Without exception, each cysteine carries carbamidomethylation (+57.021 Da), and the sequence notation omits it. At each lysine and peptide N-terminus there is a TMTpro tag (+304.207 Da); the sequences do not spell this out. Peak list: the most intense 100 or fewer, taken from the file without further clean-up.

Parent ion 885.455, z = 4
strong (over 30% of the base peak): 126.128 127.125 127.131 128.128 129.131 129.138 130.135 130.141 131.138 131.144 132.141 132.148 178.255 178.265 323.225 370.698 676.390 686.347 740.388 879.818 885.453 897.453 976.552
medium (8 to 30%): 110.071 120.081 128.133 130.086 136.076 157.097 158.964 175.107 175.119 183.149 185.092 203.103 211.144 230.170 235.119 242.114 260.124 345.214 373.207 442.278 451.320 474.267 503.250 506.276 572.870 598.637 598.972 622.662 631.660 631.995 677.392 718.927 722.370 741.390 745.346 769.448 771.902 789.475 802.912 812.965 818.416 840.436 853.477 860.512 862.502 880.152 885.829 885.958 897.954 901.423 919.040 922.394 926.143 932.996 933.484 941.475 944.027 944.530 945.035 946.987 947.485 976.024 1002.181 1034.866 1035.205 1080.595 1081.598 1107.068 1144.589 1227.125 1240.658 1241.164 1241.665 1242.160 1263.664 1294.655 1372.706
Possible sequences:
#1 TTGIVLDSGDGVTHNVPIYEGYALPHAIM(+15.99)R + a sodium ion in place of a proton (+21.982 Da) (site open) (0.40)
Fragment assignments:
Imm-H 110.07
tag reporter 126.13
tag reporter 127.13
tag reporter 127.13
tag reporter 128.13
tag reporter 128.13
tag reporter 129.13
tag reporter 129.14
tag reporter 130.14
tag reporter 130.14
tag reporter 131.14
tag reporter 131.14
tag reporter 132.14
tag reporter 132.15
Imm-Y 136.08
y1 175.12
y6²⁺ 370.70
y4-CH4SO 442.28
y4 506.28
y6-CH4SO 676.39
y6-CH4SO iso1 677.39
y6 740.39
y6 iso1 741.39
y7-CH4SO 789.48
b14²⁺ 840.44
y7 853.48
y8-CH4SO 860.51
parent⁴⁺ 885.45
b15²⁺ 897.45
b15²⁺ iso1 897.95
b16²⁺ 946.99
b16²⁺ iso1 947.49
y10-CH4SO 1080.60
y10-CH4SO iso1 1081.60
y10 1144.59
y12-CH4SO 1372.71

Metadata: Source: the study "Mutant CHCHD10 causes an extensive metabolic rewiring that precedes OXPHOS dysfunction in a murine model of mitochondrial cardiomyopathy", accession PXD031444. Organism: Mus musculus. Recorded for this sample: material: heart. The proteins were cleaved with trypsin. Acquisition: HCD on Orbitrap Fusion Lumos.